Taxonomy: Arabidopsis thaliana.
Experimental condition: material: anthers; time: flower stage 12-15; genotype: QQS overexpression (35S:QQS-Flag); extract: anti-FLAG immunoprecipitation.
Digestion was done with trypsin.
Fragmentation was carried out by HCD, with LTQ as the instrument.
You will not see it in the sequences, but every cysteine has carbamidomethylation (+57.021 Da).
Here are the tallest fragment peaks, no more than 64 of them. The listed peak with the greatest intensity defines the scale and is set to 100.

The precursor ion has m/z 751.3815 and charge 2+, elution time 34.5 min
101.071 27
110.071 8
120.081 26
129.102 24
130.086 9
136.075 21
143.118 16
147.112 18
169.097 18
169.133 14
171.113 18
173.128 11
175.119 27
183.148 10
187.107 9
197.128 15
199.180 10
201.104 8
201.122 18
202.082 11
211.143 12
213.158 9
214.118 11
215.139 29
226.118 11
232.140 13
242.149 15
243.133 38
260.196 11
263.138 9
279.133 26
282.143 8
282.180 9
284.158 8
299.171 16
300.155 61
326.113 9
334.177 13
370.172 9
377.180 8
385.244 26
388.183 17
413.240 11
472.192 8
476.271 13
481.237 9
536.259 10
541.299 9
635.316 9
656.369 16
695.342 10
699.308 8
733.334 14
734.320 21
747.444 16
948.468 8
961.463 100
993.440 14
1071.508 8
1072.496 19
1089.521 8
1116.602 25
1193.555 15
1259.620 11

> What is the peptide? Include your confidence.
1. LEGLQPCEVSELK, 0.99

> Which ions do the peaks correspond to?
101.071 imm. Q | 129.102 y1-H2O | 130.086 y1-NH3 | 147.112 y1 | 215.139 a2 | 243.133 b2 | 260.196 y2 | 282.143 b3-H2O | 299.171 internal GLQ | 300.155 b3 | 385.244 a4 | 413.240 b4 | 476.271 y4 | 481.237 y8(2+) | 536.259 y9-H2O(2+) | 541.299 b5 | 961.463 y8 | 1071.508 y9-H2O | 1072.496 y9-NH3 | 1089.521 y9 | 1259.620 y11

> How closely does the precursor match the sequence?
Calculated m/z 751.3820 implies an error of -0.6 ppm.

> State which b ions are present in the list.
b2, b3, b4 and b5.

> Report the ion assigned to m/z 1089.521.
The peak at m/z 1089.521 belongs to y9, i.e. the last 9 residues (QPCEVSELK), charge 1+.